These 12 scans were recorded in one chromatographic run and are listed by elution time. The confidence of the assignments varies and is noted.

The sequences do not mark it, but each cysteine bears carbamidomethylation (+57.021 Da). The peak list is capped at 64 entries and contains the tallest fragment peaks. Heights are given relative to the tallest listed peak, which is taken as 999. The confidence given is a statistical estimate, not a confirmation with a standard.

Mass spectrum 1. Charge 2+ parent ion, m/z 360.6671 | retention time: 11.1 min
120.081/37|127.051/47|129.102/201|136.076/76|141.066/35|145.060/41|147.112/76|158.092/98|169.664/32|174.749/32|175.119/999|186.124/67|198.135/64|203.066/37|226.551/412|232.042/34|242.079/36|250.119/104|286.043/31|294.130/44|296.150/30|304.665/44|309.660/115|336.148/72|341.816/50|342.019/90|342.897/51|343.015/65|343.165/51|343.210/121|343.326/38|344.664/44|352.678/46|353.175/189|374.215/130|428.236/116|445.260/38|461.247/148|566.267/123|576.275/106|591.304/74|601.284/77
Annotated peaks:
  175.119 y1
  461.247 y5
  374.215 y4
  576.275 y6
  158.092 y1-NH3
  127.051 b2-H2O
  145.060 b2
  242.079 b3-H2O
Peptide: GSDSGAAR, 75%
Measured neutral mass: 719.320 Da

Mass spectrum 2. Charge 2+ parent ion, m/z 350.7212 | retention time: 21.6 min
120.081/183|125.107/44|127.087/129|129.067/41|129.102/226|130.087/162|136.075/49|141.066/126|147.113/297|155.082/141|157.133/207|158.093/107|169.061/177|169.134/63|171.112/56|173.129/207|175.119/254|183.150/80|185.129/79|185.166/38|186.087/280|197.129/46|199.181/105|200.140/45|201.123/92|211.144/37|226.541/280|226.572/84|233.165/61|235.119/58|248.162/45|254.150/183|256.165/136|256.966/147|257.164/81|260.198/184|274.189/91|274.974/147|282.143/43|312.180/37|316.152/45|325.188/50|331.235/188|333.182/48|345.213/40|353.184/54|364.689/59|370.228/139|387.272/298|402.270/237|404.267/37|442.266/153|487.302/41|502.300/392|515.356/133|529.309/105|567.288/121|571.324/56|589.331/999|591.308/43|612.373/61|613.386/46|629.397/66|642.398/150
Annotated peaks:
  147.113 y1
  186.087 b2
  402.270 y4
  129.102 y1-H2O
  331.235 y3
  260.198 y2
  169.061 b2-NH3
  130.087 y1-NH3
  256.165 internal-IAA
  515.356 y5
  158.093 a2
  629.397 y6
  612.373 y6-NH3
  353.184 b4-NH3
  282.143 b3-NH3
Peptide: ANIAALK, 95%
PTMs: none
Elemental formula: C31H57N9O9
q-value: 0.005
Measured neutral mass: 699.428 Da

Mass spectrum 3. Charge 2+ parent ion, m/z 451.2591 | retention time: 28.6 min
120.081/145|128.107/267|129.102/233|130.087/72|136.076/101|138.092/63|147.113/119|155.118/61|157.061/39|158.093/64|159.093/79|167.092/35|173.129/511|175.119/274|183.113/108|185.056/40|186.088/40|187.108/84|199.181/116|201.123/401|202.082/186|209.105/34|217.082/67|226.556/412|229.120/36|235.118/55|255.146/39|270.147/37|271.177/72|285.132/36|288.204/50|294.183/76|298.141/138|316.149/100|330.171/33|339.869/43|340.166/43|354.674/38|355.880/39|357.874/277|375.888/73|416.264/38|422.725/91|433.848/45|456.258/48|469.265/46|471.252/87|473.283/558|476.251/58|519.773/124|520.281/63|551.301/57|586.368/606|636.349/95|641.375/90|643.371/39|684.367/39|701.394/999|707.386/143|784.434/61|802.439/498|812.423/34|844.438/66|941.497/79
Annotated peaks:
  701.394 y6
  586.368 y5
  473.283 y4
  173.129 a2
  802.439 y7
  201.123 b2
  175.119 y1
  298.141 b3-H2O
  183.113 b2-H2O
  316.149 b3
  271.177 y2-NH3
  217.082 internal-TD
  158.093 y1-NH3
  784.434 y7-H2O
  288.204 y2
  456.258 y4-NH3
  186.088 internal-GQ
  684.367 y6-NH3
  416.264 y3
  229.120 internal-DI
Peptide: VTDIGQLR, 98%
PTMs: none
Elemental formula: C38H68N12O13
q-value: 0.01
Measured neutral mass: 900.504 Da
Probable second peptide in the scan: SNIPPHAFGASVR [z=3] - b2 202.082, y6 636.349, y7 707.386, y8 844.438, y9 941.497

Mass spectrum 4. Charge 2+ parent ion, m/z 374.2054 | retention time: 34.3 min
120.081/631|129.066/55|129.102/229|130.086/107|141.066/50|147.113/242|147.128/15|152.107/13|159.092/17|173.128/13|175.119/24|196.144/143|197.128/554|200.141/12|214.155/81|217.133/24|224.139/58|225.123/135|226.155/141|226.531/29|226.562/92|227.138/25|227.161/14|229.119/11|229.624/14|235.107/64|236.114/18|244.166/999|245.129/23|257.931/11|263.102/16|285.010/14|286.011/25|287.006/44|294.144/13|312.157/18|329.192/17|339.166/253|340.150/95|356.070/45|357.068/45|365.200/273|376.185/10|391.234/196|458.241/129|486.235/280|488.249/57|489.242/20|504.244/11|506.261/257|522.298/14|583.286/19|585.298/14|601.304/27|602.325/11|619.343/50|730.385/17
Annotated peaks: no assignments
Peptide: unidentified
Measured neutral mass: 746.396 Da

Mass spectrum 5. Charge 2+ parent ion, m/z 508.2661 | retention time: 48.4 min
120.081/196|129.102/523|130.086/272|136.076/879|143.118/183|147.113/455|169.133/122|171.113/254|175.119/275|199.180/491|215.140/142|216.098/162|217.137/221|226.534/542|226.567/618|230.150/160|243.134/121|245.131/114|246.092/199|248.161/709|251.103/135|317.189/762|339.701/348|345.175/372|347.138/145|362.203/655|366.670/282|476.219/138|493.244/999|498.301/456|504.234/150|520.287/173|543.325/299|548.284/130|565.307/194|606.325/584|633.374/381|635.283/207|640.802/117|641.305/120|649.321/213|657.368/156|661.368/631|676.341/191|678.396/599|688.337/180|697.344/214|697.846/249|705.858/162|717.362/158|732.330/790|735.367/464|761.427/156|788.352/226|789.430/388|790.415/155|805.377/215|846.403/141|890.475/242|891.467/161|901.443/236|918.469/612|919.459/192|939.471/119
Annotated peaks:
  732.330 y6
  366.670 y6 2+
  175.119 y1
  171.113 b2
  635.283 y5
  143.118 a2
  504.234 y4
Peptide: GLIPMEEAR, 85%
PTMs: none
Elemental formula: C43H74N12O14S
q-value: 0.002
Measured neutral mass: 1014.518 Da

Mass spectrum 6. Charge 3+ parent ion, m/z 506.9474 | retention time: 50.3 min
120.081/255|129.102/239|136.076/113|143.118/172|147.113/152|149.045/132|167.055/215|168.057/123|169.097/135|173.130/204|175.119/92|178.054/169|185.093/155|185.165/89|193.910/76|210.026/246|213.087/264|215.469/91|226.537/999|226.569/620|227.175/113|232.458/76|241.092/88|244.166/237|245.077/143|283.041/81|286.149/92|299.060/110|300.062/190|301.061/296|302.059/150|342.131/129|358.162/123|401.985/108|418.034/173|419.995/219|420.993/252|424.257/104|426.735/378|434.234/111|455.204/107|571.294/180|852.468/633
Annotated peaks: no assignments
Peptide: no reliable match
Measured neutral mass: 1517.820 Da

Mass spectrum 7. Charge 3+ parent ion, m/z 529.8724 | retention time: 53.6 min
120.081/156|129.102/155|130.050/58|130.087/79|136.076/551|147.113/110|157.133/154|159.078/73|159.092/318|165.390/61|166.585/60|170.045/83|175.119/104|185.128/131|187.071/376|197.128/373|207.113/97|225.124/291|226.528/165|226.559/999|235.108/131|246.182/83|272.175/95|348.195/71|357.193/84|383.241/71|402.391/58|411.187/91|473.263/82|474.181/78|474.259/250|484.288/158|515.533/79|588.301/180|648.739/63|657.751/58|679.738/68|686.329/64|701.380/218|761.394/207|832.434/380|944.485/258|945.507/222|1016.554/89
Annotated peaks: no assignments
Peptide: not identified
Measured neutral mass: 1586.595 Da
Some peaks fit a peptide that may have been co-isolated: LGWLNPETK [z=2] - y1 147.113, b3 357.193, y4 474.259, y5 588.301, y6 701.380, y8 944.485

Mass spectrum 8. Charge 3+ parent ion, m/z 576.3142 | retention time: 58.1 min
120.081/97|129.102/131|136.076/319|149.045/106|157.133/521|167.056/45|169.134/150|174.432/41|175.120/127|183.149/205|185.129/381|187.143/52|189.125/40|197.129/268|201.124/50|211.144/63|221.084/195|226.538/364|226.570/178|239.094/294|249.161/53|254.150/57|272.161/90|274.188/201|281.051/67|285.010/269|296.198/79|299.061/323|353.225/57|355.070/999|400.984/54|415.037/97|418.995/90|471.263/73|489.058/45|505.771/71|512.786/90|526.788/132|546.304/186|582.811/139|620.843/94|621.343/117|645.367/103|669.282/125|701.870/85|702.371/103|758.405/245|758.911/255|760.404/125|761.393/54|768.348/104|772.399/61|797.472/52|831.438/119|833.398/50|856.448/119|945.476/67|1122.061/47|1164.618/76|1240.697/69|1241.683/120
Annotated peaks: no assignments
Peptide: not identified
Measured neutral mass: 1725.921 Da

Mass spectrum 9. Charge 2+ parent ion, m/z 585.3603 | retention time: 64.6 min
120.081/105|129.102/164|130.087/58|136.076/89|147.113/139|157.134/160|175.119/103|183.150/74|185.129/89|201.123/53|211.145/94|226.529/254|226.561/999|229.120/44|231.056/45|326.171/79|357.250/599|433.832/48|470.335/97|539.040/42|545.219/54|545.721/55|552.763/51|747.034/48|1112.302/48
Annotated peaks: no assignments
Peptide: unassigned
Measured neutral mass: 1168.706 Da

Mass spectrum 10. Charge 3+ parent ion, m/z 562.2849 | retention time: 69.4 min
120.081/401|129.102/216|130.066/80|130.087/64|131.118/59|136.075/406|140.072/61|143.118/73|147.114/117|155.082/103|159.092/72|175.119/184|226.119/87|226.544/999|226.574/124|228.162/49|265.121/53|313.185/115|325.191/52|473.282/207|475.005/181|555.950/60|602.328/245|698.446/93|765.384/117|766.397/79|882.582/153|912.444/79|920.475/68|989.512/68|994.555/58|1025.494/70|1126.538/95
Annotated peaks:
  136.075 imm(Y)
  120.081 imm(F)
  602.328 y5
  473.282 y4
  175.119 y1
  765.384 y6
  1126.538 y9
  912.444 y7
Peptide: MADKLVDFYEANLR, 90%
PTMs: none
Elemental formula: C75H117N19O23S
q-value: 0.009
Measured neutral mass: 1683.833 Da

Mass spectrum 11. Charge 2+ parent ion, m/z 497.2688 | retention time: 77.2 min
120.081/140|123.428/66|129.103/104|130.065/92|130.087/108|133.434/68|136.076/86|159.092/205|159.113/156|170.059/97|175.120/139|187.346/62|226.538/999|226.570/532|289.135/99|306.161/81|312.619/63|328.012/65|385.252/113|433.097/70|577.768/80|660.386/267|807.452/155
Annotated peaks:
  660.386 y5
  159.092 imm(W)
  807.452 y6
  120.081 imm(F)
  175.120 y1
  385.252 y3
  306.161 a2
Peptide: WFFQPLR, 85%
PTMs: none
Elemental formula: C51H68N12O9
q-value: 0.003
Measured neutral mass: 992.523 Da

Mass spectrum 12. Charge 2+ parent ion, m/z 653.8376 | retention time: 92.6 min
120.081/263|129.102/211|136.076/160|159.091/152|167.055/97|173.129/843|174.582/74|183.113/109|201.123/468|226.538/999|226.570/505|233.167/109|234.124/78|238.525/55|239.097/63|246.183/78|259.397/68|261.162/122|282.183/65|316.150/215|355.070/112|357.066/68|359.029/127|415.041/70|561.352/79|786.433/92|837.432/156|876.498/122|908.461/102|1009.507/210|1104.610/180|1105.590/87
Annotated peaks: no assignments
Peptide: none found
Measured neutral mass: 1305.661 Da

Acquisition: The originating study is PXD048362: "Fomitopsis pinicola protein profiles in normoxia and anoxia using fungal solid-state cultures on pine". The sample originates from Fomitopsis pinicola. Enzyme: trypsin. MS used: Orbitrap Exploris 480.